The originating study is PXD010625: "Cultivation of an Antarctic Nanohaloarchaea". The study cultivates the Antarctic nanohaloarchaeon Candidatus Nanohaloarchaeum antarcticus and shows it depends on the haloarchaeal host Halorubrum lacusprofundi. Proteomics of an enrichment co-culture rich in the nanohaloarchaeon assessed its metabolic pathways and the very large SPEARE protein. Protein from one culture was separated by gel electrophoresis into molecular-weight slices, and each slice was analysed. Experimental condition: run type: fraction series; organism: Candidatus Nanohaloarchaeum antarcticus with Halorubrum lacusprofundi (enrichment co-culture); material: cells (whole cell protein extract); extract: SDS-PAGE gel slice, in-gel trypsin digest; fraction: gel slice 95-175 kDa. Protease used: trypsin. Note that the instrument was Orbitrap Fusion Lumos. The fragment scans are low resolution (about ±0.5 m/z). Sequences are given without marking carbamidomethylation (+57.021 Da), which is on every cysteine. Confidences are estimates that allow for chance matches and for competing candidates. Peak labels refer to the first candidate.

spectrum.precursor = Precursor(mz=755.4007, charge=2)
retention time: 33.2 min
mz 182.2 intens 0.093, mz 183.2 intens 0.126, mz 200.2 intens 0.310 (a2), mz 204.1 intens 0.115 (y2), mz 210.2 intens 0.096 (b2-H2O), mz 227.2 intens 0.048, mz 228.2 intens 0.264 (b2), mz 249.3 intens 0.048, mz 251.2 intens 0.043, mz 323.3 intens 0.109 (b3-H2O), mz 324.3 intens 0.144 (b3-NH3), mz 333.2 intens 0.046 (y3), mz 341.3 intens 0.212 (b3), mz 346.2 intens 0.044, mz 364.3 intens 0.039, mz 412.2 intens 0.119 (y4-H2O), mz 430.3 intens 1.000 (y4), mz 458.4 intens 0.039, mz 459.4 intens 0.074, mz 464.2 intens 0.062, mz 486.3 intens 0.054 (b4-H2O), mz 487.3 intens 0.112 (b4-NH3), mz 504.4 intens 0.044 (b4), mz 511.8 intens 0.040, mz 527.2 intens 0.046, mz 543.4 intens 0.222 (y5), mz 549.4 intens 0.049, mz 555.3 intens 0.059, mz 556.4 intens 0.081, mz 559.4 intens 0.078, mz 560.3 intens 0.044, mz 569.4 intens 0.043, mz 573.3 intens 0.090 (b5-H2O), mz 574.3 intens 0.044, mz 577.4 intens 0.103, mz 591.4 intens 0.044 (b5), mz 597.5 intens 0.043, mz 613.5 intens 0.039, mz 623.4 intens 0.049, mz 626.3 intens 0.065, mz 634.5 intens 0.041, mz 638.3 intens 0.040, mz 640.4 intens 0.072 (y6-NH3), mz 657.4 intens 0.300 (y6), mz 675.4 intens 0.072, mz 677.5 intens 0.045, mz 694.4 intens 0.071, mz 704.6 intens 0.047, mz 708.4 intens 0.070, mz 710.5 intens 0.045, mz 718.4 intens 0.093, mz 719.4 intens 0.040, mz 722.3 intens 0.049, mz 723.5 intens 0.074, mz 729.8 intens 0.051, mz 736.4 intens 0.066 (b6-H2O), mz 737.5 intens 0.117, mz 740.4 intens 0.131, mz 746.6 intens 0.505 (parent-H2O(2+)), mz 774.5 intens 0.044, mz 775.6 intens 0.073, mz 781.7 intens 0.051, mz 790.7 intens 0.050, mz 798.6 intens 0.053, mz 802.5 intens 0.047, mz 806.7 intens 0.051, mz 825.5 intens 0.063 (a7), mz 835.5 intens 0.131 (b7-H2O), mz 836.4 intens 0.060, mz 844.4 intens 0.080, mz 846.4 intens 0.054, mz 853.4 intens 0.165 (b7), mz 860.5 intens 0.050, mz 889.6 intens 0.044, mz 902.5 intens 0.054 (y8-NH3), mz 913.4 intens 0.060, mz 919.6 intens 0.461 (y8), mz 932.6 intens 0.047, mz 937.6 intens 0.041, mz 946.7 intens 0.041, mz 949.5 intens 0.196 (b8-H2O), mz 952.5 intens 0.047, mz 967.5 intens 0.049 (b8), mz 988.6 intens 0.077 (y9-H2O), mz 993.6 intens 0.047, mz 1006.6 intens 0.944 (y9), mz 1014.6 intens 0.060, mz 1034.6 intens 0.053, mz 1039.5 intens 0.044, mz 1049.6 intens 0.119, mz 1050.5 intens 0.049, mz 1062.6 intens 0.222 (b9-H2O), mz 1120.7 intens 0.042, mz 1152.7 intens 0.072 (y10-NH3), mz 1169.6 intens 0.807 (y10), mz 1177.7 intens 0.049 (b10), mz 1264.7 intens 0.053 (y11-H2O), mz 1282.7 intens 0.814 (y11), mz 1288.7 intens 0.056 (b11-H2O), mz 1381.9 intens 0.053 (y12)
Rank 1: QVLYSYVNLPEGK
Confidence: 0.99
Runners-up: nothing close
Precursor mass error: -0.4 ppm | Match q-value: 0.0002 | Observed mass: 1508.787 Da | Order not fixed by the main ion series: Y6-V7, G12-K13